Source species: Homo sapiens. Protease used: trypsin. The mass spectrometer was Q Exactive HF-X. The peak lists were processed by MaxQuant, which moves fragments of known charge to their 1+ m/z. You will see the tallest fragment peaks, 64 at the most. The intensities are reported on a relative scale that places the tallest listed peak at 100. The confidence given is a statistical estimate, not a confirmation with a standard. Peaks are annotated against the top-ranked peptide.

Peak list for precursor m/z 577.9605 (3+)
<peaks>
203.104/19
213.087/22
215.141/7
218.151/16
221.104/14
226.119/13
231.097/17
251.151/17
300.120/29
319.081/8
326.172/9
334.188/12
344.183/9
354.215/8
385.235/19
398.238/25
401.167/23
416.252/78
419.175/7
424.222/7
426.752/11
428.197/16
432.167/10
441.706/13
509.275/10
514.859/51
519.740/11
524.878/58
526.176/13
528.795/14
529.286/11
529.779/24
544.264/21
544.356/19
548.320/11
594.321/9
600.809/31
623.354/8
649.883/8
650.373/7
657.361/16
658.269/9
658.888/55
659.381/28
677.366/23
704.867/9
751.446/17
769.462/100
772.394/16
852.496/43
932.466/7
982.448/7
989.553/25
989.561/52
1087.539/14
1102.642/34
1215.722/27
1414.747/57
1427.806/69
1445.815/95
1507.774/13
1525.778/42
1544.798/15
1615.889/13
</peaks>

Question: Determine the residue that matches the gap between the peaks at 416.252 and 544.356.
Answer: For a gap of 128.104, the match is lysine (K), with residue mass 128.095.

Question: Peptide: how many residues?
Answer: Its length is 15 residues.

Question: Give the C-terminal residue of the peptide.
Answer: Lysine, symbol K.

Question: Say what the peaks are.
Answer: y2 +AK = 218.151; y4 +PT = 416.252; y5 +K = 544.356; y7 +PQ = 769.462; y7++ = 385.235; y9 +HT[Phospho] = 1087.539; y9++ = 544.264; y10++ +L = 600.809; y11++ +I = 657.361; y12 +T = 1414.747; y13++ +E = 772.394; b4 = 419.175; y4-H2O = 398.238; y7-H2O = 751.446; y8-H3PO4 = 852.496; y8-H2O = 932.466; y8-H3PO4++ = 426.752; y9-H3PO4 = 989.553; y10-H3PO4 = 1102.642; y11-H3PO4 = 1215.722; y12-H3PO4++ = 658.888; y13-H3PO4 = 1445.815; y13-H2O = 1525.778; b3-H2O = 300.120; b4-H2O = 401.167; int. TE-CO = 203.104; int. TE-H2O = 213.087; int. TI = 215.141; int. PQ = 226.119; int. TE = 231.097; int. LH = 251.151; int. HT[Phospho] = 319.081; int. ETI-H2O = 326.172; int. ETI = 344.183; int. PQK = 354.215; int. LHT[Phospho] = 432.167; int. PQKPTA = 623.354

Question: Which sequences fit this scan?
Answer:
1) STETILHT[Phospho]PQKPTAK | very strong

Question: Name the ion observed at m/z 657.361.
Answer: The peak at m/z 657.361 belongs to y11++, i.e. the last 11 residues (ILHTPQKPTAK), charge 2+.